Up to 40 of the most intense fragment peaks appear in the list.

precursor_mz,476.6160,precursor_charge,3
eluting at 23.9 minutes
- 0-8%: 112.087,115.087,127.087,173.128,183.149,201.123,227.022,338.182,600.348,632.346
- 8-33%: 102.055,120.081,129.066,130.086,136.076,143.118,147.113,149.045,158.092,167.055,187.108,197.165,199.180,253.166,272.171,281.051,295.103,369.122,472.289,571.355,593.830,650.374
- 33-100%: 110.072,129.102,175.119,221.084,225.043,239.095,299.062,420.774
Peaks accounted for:
y1 +R 175.119
y4 +PVT 472.289
y5 +V 571.355
y7++ +LR 420.774
y11++ 593.830
y12++ +L 650.374
y1-NH3 158.092
imm R-NH3 112.087
Peptide: KLSSGDLRVPVTR
ID confidence: 99%
Monoisotopic mass: 1426.8256 Da
Explained intensity: 24%
Cleavages seen: 6 of 12
From protein: Pleckstrin homology-like domain family B member 1 (PHLDB1, Q86UU1)
Measured neutral mass: 1426.826 Da

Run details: The sample under study is from Homo sapiens. Experimental condition: strain: HUVEC (primary human umbilical vein endothelial cells); material: endothelial cells; treatment: interleukin 1-beta; extract: cytoplasmic fraction; method: Q Exactive, data-dependent acquisition, label-free. Protease: trypsin. Fragmented using HCD.